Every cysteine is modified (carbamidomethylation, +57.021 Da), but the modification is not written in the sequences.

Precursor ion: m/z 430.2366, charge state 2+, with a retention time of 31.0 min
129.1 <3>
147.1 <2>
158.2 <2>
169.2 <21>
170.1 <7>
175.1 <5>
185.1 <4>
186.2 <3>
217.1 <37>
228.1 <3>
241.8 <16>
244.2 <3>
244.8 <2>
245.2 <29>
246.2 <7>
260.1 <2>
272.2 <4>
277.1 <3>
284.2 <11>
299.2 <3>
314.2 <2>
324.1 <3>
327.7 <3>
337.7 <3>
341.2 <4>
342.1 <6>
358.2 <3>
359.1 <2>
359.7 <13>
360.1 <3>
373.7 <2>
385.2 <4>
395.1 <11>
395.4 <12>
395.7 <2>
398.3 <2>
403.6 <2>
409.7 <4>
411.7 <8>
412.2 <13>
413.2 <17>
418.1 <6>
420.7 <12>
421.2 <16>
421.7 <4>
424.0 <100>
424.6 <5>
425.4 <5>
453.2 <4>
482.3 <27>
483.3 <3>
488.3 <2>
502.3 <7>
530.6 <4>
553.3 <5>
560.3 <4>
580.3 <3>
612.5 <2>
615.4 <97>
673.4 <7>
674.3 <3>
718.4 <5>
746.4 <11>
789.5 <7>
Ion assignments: y_1 147.1; y_2 244.2; y_5 502.3; y_6 615.4; y_7 746.4; b_2 245.2; b_3 358.2; y_1-H2O 129.1; y_3-NH3 284.2; a_2 217.1; precursor-H2O²⁺ 421.2
Interpretation: IMINSGPK
How sure: confident
Next best: nothing close
Theoretical neutral mass: 858.4633 Da
Error: -5.4 ppm
Bond coverage: 5 of 7
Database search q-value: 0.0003
Source protein: Cilia- and flagella-associated protein 52 (AB1Y20_020714, A0AB34JYV6)
Location: 233-240
Organism: Prymnesium parvum
Stretches of unproven order: N4-G6

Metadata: Organism of origin: Prymnesium parvum. Sample details: strain: 12B1; material: lyophilized cell pellet; extract: tryptic peptides (urea/SDS lysate). Protease for the digest: trypsin. Setup: Orbitrap Fusion, CID. Fragment tolerance: 0.5 m/z.